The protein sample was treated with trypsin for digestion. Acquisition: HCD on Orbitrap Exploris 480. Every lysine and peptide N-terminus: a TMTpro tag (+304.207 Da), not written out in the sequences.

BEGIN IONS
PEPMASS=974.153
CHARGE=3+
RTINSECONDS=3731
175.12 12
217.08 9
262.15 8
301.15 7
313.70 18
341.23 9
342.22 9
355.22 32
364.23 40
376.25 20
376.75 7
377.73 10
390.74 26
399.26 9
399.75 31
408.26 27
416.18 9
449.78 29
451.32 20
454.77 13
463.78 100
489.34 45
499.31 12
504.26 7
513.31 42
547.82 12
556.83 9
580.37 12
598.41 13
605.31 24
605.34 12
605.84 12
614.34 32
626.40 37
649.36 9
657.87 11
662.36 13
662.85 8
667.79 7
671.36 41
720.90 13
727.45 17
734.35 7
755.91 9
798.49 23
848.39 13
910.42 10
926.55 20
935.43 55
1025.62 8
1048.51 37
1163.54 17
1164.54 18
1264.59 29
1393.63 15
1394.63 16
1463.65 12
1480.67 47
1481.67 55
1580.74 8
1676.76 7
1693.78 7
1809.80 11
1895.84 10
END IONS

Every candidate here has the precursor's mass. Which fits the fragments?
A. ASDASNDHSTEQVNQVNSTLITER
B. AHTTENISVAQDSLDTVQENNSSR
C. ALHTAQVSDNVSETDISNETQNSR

C. How many b and y ions does each candidate match? 3 for A, 4 for B and 30 for C.

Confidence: near certain, 99%
Peak assignments: 175.12: y1, 217.08: internal-SE, 262.15: y2, 301.15: internal-TAQ, 313.70: b3^2+, 355.22: b4-H2O^2+, 364.23: b4^2+, 376.25: b1, 390.74: b5-H2O^2+, 399.75: b5^2+, 416.18: internal-VSDN, 454.77: b6-H2O^2+, 463.78: b6^2+, 489.34: b2, 504.26: y4, 513.31: b7^2+, 547.82: b8-H2O^2+, 556.83: b8^2+, 598.41: a3, 605.31: y5, 605.34: b9-H2O^2+, 605.84: b9-H2O^2+ 13C, 614.34: b9^2+, 626.40: b3, 662.36: b10-H2O^2+, 662.85: b10-NH3^2+, 671.36: b10^2+, 720.90: b11^2+, 727.45: b4, 734.35: y6, 798.49: b5, 848.39: y7, 926.55: b6, 935.43: y8, 1025.62: b7, 1048.51: y9, 1163.54: y10, 1164.54: y10 13C, 1264.59: y11, 1393.63: y12, 1394.63: y12 13C, 1480.67: y13, 1481.67: y13 13C, 1676.76: y15-NH3, 1693.78: y15, 1895.84: y17